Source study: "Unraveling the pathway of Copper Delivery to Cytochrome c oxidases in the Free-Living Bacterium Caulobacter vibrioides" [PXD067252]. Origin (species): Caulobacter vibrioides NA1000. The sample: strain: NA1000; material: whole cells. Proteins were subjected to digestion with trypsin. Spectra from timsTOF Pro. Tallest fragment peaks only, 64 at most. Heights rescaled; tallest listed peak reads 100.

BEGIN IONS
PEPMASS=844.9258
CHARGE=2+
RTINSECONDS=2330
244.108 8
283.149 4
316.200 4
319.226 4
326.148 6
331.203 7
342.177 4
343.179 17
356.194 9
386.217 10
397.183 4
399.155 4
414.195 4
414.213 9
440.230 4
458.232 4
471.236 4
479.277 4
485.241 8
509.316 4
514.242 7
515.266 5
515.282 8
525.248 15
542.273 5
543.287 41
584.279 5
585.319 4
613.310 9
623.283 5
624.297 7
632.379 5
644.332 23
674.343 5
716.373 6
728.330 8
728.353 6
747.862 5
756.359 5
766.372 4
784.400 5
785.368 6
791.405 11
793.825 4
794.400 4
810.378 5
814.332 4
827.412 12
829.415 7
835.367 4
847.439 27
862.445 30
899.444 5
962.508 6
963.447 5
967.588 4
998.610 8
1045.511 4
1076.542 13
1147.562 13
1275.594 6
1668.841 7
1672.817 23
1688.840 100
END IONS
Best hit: WGVAQADVAFTPDGVR (confidence 99%)
Modifications: none; Elemental formula: C76H113N21O23; Precursor error: +3.1 ppm; Backbone bonds with an ion: 11 of 15; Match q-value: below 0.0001; Protein match: Xanthine dehydrogenase large subunit (CCNA_02701, A0A0H3CAI4); Residues: 555-570; Organism: Caulobacter vibrioides; Precursor neutral mass: 1687.837 Da; Stretches of unproven order: W1-G2, P12-D13, G14-R16
Peaks accounted for: precursor at 1688.840, y5 at 543.287, y8 at 862.445, y6 at 644.332, b3 at 343.179, b5-17 at 525.248, y10 at 1076.542, y11 at 1147.562, b8 at 827.412, y7 at 791.405, a4 at 386.217, b6 at 613.310, int(GVAQ) at 356.194, b4 at 414.213, b2 at 244.108, b7 at 728.330, y3 at 331.203, b5 at 542.273, b8-17 at 810.378, b10 at 1045.511, int(QADV) at 414.195